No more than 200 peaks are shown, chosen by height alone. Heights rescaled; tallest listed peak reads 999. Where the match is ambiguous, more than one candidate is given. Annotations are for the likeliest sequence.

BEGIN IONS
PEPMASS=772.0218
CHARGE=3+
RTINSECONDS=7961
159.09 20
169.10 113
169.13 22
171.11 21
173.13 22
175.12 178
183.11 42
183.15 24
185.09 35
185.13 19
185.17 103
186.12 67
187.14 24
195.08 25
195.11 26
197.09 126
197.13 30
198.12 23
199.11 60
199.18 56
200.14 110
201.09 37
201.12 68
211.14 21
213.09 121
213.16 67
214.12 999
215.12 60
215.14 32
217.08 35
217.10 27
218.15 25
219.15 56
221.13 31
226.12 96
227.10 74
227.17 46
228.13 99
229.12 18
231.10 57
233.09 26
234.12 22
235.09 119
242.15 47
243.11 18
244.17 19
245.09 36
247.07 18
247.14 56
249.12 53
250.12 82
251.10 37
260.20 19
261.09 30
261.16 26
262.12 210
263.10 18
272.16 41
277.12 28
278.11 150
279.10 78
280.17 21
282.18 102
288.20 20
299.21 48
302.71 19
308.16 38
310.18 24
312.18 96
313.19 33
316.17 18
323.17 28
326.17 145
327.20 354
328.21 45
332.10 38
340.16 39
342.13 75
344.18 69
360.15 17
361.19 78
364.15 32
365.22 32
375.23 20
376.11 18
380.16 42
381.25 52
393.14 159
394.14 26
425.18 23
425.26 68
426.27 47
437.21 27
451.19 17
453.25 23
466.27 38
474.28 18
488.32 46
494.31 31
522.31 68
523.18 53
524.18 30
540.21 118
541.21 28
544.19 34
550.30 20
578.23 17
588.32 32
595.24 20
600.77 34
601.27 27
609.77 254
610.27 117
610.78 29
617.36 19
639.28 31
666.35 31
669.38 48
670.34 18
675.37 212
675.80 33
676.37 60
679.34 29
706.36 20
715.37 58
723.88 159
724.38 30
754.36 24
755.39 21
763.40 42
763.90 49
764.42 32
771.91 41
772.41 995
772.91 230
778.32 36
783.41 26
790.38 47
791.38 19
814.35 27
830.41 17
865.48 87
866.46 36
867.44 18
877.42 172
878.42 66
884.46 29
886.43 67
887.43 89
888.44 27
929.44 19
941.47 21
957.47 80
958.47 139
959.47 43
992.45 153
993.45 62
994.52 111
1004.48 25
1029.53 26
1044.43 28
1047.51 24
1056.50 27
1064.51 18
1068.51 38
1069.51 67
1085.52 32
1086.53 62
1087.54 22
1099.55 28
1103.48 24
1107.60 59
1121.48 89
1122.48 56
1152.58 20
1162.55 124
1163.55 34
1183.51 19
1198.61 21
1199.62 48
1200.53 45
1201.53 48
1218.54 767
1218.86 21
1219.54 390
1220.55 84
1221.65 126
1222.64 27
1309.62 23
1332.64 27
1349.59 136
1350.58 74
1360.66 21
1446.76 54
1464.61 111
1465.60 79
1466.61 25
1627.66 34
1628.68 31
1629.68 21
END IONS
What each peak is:
175.12  y(1)
185.17  int. IV-CO
186.12  a(2)
197.09  b(2)-NH3
199.11  int. PE-CO
200.14  int. NI-CO
213.16  int. IV
214.12  b(2)
215.12  b(2) isotope
219.15  int. VF-CO
227.10  int. PE
228.13  int. NI
233.09  int. SY-H2O
234.12  int. FN-CO
247.07  int. DM
247.14  int. VF
250.12  int. NY-CO
251.10  int. SY
262.12  int. FN
278.11  int. NY
279.10  int. YD
299.21  a(3)
310.18  b(3)-NH3
312.18  y(2)
313.19  y(2) isotope
327.20  b(3)
328.21  b(3) isotope
342.13  int. PED
361.19  int. VFN
393.14  int. NYD
394.14  int. NYD isotope
425.18  int. FNY
425.26  y(3)
426.27  b(4)
524.18  int. NYDM
540.21  int. FNYD
541.21  int. FNYD isotope
544.19  int. PEDSD
588.32  y(4)
600.77  y(10)-H2O(2+)
601.27  y(10)-H2O(2+) isotope
609.77  y(10)(2+)
610.27  y(10)(2+) isotope
610.78  y(10)(2+) 2nd isotope
669.38  b(6)-H2O
675.37  y(5)
676.37  y(5) isotope
790.38  y(6)
791.38  y(6) isotope
814.35  y(13)(2+)
877.42  y(7)
878.42  y(7) isotope
992.45  y(8)
993.45  y(8) isotope
1103.48  y(9)-H2O
1121.48  y(9)
1122.48  y(9) isotope
1200.53  y(10)-H2O
1201.53  y(10)-NH3
1218.54  y(10)
1219.54  y(10) isotope
1220.55  y(10) 2nd isotope
1349.59  y(11)
1464.61  y(12)
1465.60  y(12) isotope
1466.61  y(12) 2nd isotope
1627.66  y(13)
1628.68  y(13) isotope
1629.68  y(13) 2nd isotope
Proposed sequence: VNIVFNYDMPEDSDSYLHR 99%
Modifications: none; Mass error: +2.8 ppm; Explained intensity: 53%; Bond coverage: 16 of 18; Protein match: Spliceosome RNA helicase DDX39B homolog (hel-1, Q18212); Location: 352-370; Species: Caenorhabditis elegans; Stretches of unproven order: V1-N2, F5-N6

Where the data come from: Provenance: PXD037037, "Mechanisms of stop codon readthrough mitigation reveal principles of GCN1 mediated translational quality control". The study's record names Caenorhabditis elegans and Homo sapiens. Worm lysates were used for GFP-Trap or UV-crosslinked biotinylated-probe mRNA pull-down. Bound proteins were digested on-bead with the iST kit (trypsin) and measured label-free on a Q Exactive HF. The digestion used trypsin. Fragmentation: HCD; instrument: Q Exactive HF.